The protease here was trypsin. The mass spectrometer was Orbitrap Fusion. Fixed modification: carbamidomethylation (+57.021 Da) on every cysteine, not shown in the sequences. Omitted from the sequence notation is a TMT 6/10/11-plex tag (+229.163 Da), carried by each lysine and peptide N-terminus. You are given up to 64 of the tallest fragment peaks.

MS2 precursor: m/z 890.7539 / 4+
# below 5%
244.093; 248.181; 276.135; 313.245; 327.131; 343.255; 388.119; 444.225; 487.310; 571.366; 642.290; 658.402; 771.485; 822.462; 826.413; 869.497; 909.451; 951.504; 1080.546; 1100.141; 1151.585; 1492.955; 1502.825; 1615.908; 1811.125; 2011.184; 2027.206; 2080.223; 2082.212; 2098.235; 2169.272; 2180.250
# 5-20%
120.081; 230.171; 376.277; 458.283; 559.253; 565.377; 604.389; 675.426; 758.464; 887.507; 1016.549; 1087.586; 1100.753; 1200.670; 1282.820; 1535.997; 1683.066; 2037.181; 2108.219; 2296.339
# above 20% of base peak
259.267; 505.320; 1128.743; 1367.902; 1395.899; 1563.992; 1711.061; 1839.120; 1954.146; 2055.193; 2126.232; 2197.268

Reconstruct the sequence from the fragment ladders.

Precursor: m/z 890.7539; charge: 4+; neutral mass: 3558.986 Da.

y series, reading in from the C-terminus, initial value water plus a proton (19.018):
y1 376.277: +357.259 = K(+229.16)
y2 505.320: +129.043 = E
y3 604.389: +99.069 = V
y4 675.426: +71.037 = A
y5 822.462: +147.036 = M(+15.99)
y6 951.504: +129.042 = E
y7 1080.546: +129.042 = E
y8 1151.585: +71.039 = A
From the final y ion to the full peptide (MH+): 2408.41 = an unread stretch

Stepping through the b ions from the N-terminus, beginning from a proton (1.007):
b1 343.255: +342.248 = L/I with the terminal +229.16
b2 458.283: +115.028 = D
b3 571.366: +113.083 = L/I
b4 658.402: +87.036 = S
b5 771.485: +113.083 = L/I
b6 1128.743: +357.258 = K(+229.16)
b8 1282.820: +154.077 = a gap, perhaps G + P
b9 1395.899: +113.079 = L/I
b10 1492.955: +97.056 = P
b11 1563.992: +71.037 = A
b12 1711.061: +147.069 = F
b13 1839.120: +128.059 = Q
b14 1954.146: +115.026 = D
b15 2055.193: +101.047 = T
b16 2126.232: +71.039 = A
b17 2197.268: +71.036 = A
b18 2296.339: +99.071 = V

From b 2296.339, y 1151.585 and the neutral mass: 113.08 = L/I

Putting the steps together: LDLSLK[gap 154.077]LPAFQDTAAVLAEEM[+15.9949]AVEK. This is not a full sequence. I and L are not distinguished.

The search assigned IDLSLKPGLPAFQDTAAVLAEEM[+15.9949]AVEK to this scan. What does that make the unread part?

154.077 Da is PG, whose residues add up to 154.074.
The whole peptide comes to 3558.983 Da, against 3558.986 measured.

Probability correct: 99%
Fragment matches: F immonium 120.081 | tag ion 230.171 | int QD 244.093 | int FQ 276.135 | b1+ 343.255 | y1+ 376.277 | int PAFQ 444.225 | b2+ 458.283 | y2-H2O+ 487.310 | y2+ 505.320 | int PAFQD 559.253 | b3+ 571.366 | y3+ 604.389 | b4+ 658.402 | y4+ 675.426 | y5-CH4SO+ 758.464 | b5+ 771.485 | y5+ 822.462 | y6-CH4SO+ 887.507 | y6+ 951.504 | y7-CH4SO+ 1016.549 | y7+ 1080.546 | y8-CH4SO+ 1087.586 | a6+ 1100.753 | b6+ 1128.743 | y8+ 1151.585 | y9-CH4SO+ 1200.670 | b8+ 1282.820 | a9+ 1367.902 | b9+ 1395.899 | b10+ 1492.955 | a11+ 1535.997 | b11+ 1563.992 | a12+ 1683.066 | b12+ 1711.061 | a13+ 1811.125 | b13+ 1839.120 | b14+ 1954.146 | a15+ 2027.206 | b15-H2O+ 2037.181 | b15+ 2055.193 | a16+ 2098.235 | b16-H2O+ 2108.219 | b16+ 2126.232 | a17+ 2169.272 | b17-NH3+ 2180.250 | b17+ 2197.268 | b18+ 2296.339